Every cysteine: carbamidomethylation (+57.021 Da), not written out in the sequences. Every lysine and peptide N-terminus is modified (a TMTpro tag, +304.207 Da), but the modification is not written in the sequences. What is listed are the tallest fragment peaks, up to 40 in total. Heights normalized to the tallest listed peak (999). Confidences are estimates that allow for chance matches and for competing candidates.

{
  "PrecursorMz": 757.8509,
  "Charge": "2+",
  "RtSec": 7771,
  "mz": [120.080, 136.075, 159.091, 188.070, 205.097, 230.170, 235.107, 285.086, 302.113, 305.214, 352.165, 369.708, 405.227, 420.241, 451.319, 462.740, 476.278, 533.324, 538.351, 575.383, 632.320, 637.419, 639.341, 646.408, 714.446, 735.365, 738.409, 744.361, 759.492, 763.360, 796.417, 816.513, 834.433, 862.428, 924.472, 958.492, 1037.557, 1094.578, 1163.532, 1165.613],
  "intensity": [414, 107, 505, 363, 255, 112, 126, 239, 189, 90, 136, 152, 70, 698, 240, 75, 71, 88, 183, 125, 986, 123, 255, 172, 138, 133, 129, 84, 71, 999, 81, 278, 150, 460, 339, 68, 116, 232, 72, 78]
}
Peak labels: Imm-F (120.080), Imm-W (159.091), y1 (205.097), internal WD (302.113), tag ion (305.214), y2 (352.165), b1 (420.241), b3 (632.320), a4 (735.365), b4 (763.360), a5 (834.433), b5 (862.428), b7 (1163.532)
Sequence: DPDMVWDFW [0.99]
Mods: only the fixed ones; Elemental formula: C66[13C]7H96N12[15N]2O19S; Intensity explained: 55%; Cleavages seen: 6 of 8; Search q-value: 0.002; Neutral mass: 1513.687 Da; Cleavage: one end was not made by the enzyme

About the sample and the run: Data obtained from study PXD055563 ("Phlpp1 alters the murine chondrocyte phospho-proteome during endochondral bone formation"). Organism of origin: Mus musculus. Experimental condition: material: chondrocytes; extract: total protein (unenriched); fraction: 11. Digestion protease: trypsin. Analysis was carried out on Orbitrap Fusion Lumos.